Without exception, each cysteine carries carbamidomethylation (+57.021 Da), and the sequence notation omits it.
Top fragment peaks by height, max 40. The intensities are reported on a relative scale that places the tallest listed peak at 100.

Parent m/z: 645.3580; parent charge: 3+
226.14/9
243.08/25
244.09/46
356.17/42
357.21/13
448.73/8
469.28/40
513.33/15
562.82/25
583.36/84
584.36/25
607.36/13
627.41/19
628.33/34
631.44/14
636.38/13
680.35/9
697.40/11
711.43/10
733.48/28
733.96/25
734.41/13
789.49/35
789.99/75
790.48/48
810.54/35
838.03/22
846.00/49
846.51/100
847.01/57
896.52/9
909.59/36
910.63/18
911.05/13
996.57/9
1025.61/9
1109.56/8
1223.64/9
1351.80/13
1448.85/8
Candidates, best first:
1) [Carbamyl]-AQILDLLVEANQPELPK	probable, 90%
Modified residues: carbamylation on the N-terminus
Theoretical neutral mass: 1933.0520 Da
Error: +0.1 ppm
Explained intensity: 70%
Precursor neutral mass: 1933.052 Da
Stretches of unproven order: A1-Q2, D5-L6, P16-K17
Ions assigned: 244.09 [y2], 357.21 [y3], 583.36 [y5], 711.43 [y6], 896.52 [y8], 448.73 [y8(2+)], 1025.61 [y9], 513.33 [y9(2+)], 562.82 [y10(2+)], 733.48 [y13(2+)], 789.99 [y14(2+)], 846.51 [y15(2+)], 243.08 [b2], 356.17 [b3], 469.28 [b4], 697.40 [b6], 810.54 [b7], 909.59 [b8], 1109.56 [b10], 1223.64 [b11], 1351.80 [b12], 1448.85 [b13], 789.49 [b14(2+)], 846.00 [b15(2+)], 680.35 [b6-17], 226.14 [y2-18 or b2-17]

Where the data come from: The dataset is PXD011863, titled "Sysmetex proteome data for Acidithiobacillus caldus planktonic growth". Species: Acidithiobacillus caldus. The sample: material: planktonic cells. The protein sample was treated with trypsin for digestion. The measurements were made on LTQ Orbitrap Elite. Fragment tolerance: 0.5 m/z.